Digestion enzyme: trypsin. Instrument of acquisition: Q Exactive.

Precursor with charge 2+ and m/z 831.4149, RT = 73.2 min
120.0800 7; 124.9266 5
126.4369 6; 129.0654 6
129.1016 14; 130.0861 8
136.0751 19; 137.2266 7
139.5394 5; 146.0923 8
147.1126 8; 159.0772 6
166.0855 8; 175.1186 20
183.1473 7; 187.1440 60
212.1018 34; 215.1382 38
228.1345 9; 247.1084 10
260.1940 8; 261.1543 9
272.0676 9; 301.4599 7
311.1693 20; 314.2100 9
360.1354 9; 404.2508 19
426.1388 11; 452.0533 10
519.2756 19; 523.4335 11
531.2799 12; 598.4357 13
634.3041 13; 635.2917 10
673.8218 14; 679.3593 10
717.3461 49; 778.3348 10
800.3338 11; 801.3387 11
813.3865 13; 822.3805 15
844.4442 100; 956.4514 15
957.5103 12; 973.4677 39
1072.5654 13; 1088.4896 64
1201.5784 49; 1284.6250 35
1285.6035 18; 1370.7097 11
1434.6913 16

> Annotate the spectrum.
175.1186 = y1 | 187.1440 = a2 | 215.1382 = b2 | 314.2100 = b3 | 531.2799 = y4 | 717.3461 = y6 | 956.4514 = y8-NH3 | 973.4677 = y8 | 1088.4896 = y9 | 1201.5784 = y10

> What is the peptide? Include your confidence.
TIVM[Oxidation]LDQQGEQLDR
Confidence: 99%

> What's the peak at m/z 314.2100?
m/z 314.2100 = b3; the first 3 residues (TIV), charge 1+.

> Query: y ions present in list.
y1, y4, y6, y8, y9 and y10.

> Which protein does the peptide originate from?
Synaptosomal-associated protein (MEDL_64888, A0A8S3VAL0), residues 49 to 62.